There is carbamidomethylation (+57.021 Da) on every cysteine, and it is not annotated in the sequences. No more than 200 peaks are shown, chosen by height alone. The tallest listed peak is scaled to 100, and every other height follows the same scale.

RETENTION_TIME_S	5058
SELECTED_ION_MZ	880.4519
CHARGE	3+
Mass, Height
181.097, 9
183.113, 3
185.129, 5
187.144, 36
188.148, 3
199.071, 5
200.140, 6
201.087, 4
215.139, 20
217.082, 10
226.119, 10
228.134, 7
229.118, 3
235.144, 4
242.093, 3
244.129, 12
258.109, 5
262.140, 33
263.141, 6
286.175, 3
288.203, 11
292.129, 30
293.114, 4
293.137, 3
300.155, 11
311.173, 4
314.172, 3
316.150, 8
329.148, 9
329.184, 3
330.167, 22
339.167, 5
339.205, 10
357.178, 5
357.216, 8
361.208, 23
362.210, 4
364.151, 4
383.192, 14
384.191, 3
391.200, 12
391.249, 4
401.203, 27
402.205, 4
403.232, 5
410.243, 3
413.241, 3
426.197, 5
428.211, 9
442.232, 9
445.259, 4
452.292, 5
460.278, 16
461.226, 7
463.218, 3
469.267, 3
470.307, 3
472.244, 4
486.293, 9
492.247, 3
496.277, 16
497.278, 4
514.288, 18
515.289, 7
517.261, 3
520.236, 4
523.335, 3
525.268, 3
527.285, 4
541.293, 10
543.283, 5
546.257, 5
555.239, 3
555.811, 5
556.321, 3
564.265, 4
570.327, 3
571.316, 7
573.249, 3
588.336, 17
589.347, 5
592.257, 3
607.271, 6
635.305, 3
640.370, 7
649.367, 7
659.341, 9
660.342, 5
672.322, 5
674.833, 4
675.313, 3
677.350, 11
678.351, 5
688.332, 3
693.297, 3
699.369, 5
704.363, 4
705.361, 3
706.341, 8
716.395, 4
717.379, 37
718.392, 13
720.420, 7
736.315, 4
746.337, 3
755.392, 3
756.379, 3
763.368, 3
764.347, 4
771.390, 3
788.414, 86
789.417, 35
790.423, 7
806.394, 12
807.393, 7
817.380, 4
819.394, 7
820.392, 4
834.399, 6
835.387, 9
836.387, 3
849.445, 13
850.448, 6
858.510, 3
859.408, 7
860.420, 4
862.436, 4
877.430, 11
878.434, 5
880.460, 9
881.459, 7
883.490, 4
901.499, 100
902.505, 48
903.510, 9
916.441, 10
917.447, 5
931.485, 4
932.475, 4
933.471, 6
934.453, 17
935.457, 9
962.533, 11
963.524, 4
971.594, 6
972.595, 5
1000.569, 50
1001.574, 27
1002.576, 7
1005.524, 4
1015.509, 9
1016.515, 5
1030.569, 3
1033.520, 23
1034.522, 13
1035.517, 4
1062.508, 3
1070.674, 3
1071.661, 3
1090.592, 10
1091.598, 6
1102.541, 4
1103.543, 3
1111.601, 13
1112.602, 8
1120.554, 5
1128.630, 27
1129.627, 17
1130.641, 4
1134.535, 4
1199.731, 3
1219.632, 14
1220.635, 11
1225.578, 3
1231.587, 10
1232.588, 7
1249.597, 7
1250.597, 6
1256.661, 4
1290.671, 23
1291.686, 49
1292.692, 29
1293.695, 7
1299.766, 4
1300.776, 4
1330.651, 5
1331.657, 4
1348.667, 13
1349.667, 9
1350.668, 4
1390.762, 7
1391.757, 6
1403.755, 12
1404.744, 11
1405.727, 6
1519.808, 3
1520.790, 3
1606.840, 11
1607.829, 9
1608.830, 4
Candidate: TLDALYEAGVSEVYQVLAEQVVDK
Probability: 99%
Explained intensity: 74%
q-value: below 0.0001
Protein match: IS1634-like element ISPlu4 family transposase (GPY51_00370, A0A6L9JH42)
Residues: 96-119
Measured neutral mass: 2638.334 Da
Order not shown by the fragments: T1-L2, D23-K24
Annotated peaks: 185.129 -> int(AL); 187.144 -> a(2)+; 188.148 -> a(2)+ isotope; 199.071 -> int(SE-H2O); 200.140 -> int(QV-CO); 201.087 -> int(EA); 215.139 -> b(2)+; 217.082 -> int(SE); 228.134 -> int(QV); 229.118 -> int(LD); 235.144 -> int(VY-CO); 244.129 -> y(2)-H2O+; 258.109 -> int(EQ); 262.140 -> y(2)+; 263.141 -> int(VY); 292.129 -> int(YQ); 293.114 -> int(YE); 293.137 -> int(YQ) isotope; 300.155 -> int(LDA); 314.172 -> int(LAE); 316.150 -> int(VSE); 329.148 -> int(AEQ); 330.167 -> b(3)+; 339.167 -> int(EQV-H2O); 357.178 -> int(EQV); 361.208 -> y(3)+; 362.210 -> y(3)+ isotope; 364.151 -> int(YEA); 383.192 -> b(4)-H2O+; 384.191 -> b(4)-H2O+ isotope; 391.200 -> int(VYQ); 401.203 -> b(4)+; 402.205 -> b(4)+ isotope; 413.241 -> int(LDAL); 428.211 -> int(AEQV); 442.232 -> int(LAEQ); 460.278 -> y(4)+; 463.218 -> int(DALY); 486.293 -> a(5)+; 496.277 -> b(5)-H2O+; 497.278 -> b(5)-H2O+ isotope; 514.288 -> b(5)+; 515.289 -> b(5)+ isotope; 520.236 -> int(EVYQ); 555.811 -> y(10)-H2O++; 556.321 -> y(10)-H2O++ isotope; 570.327 -> y(5)-H2O+; 588.336 -> y(5)+; 589.347 -> y(5)+ isotope; 659.341 -> b(6)-H2O+; 660.342 -> b(6)-H2O+ isotope; 677.350 -> b(6)+; 678.351 -> b(6)+ isotope; 699.369 -> y(6)-H2O+; 717.379 -> y(6)+; 718.392 -> y(6)+ isotope; 771.390 -> y(7)-NH3+; 788.414 -> y(7)+; 789.417 -> y(7)+ isotope; 790.423 -> y(7)+ 2nd isotope; 806.394 -> b(7)+; 807.393 -> b(7)+ isotope; 849.445 -> a(8)+; 850.448 -> a(8)+ isotope; 877.430 -> b(8)+; 878.434 -> b(8)+ isotope; 880.460 -> prec+++; 883.490 -> y(8)-H2O+; 901.499 -> y(8)+; 902.505 -> y(8)+ isotope; 903.510 -> y(8)+ 2nd isotope; 916.441 -> b(9)-H2O+; 917.447 -> b(9)-H2O+ isotope; 934.453 -> b(9)+; 935.457 -> b(9)+ isotope; 1000.569 -> y(9)+; 1001.574 -> y(9)+ isotope; 1002.576 -> y(9)+ 2nd isotope; 1005.524 -> a(10)+; 1015.509 -> b(10)-H2O+; 1016.515 -> b(10)-H2O+ isotope; 1033.520 -> b(10)+; 1034.522 -> b(10)+ isotope; 1035.517 -> b(10)+ 2nd isotope; 1102.541 -> b(11)-H2O+; 1103.543 -> b(11)-H2O+ isotope; 1111.601 -> y(10)-NH3+; 1112.602 -> y(10)-NH3+ isotope; 1120.554 -> b(11)+; 1128.630 -> y(10)+; 1129.627 -> y(10)+ isotope; 1130.641 -> y(10)+ 2nd isotope; 1231.587 -> b(12)-H2O+; 1232.588 -> b(12)-H2O+ isotope; 1249.597 -> b(12)+; 1250.597 -> b(12)+ isotope; 1291.686 -> y(11)+; 1292.692 -> y(11)+ isotope; 1293.695 -> y(11)+ 2nd isotope; 1330.651 -> b(13)-H2O+; 1331.657 -> b(13)-H2O+ isotope; 1348.667 -> b(13)+; 1349.667 -> b(13)+ isotope; 1350.668 -> b(13)+ 2nd isotope; 1390.762 -> y(12)+; 1391.757 -> y(12)+ isotope; 1519.808 -> y(13)+; 1520.790 -> y(13)+ isotope; 1606.840 -> y(14)+; 1607.829 -> y(14)+ isotope; 1608.830 -> y(14)+ 2nd isotope

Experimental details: The sample was sourced from Photorhabdus laumondii. The enzyme used for digestion was trypsin. Measured on Q Exactive.